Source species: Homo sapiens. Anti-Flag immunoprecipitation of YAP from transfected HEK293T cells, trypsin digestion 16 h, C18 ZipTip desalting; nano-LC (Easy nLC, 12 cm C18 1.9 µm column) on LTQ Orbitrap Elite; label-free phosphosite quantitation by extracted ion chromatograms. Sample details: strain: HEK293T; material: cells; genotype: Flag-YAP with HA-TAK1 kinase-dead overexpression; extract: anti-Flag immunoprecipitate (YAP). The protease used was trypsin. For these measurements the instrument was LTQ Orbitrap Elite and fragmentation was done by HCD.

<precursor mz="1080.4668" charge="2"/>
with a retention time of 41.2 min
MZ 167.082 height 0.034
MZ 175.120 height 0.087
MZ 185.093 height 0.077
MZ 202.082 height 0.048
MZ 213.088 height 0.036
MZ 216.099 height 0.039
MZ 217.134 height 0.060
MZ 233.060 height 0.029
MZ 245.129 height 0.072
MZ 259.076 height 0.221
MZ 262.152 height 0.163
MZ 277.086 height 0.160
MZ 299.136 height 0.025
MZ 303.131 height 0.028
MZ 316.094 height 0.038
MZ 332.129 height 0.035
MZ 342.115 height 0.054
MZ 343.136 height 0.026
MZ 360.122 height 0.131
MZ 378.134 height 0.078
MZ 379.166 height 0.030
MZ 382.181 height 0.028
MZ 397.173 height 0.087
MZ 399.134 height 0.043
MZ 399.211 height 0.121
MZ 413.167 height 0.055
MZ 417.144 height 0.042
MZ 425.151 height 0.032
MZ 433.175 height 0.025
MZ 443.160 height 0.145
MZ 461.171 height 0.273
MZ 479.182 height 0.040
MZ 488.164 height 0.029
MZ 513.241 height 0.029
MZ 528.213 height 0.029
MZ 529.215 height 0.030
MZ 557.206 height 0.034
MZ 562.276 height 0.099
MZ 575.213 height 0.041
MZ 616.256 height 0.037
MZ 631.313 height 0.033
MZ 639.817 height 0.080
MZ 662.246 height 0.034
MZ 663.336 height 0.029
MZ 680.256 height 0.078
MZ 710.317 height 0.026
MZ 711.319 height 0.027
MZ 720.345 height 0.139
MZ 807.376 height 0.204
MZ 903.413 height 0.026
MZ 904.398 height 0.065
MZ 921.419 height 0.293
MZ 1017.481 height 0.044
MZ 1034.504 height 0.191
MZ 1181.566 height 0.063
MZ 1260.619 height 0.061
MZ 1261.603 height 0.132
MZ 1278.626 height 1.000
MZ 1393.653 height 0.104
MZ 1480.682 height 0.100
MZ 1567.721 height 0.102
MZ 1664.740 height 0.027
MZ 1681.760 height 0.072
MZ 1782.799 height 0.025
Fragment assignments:
175.12  y1+
262.15  y2+
399.21  y3+
562.28  y4+
720.35  y6+
807.38  y7+
921.42  y8+
1034.50  y9+
1181.57  y10+
1278.63  y11+
639.82  y11++
1393.65  y12+
1480.68  y13+
1567.72  y14+
1681.76  y15+
1782.80  y16+
277.09  b2+
378.13  b3+
479.18  b4+
680.26  b6+
382.18  y3-NH3+
903.41  y8-H2O+
904.40  y8-NH3+
1017.48  y9-NH3+
1260.62  y11-H2O+
1261.60  y11-NH3+
1664.74  y15-NH3+
213.09  b2-CH4SO+
259.08  b2-H2O+
360.12  b3-H2O+
461.17  b4-H2O+
575.21  b5-H2O+
616.26  b6-CH4SO+
662.25  b6-H2O+
202.08  internal NS
216.10  internal TN
217.13  internal PF-CO
245.13  internal PF
303.13  internal TNS
Assignment: (+27.99)-TM(+15.99)TTNSSDPFLNSGTYHSR
ID confidence: 90%
Alternatives: none in contention
Monoisotopic mass: 2158.9226 Da; Precursor error: -1.6 ppm; Cleavages seen: 16 of 18; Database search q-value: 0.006; Protein match: Transcriptional coactivator YAP1 (YAP1, P46937); Order taken from the database: T1-M2, G14-T15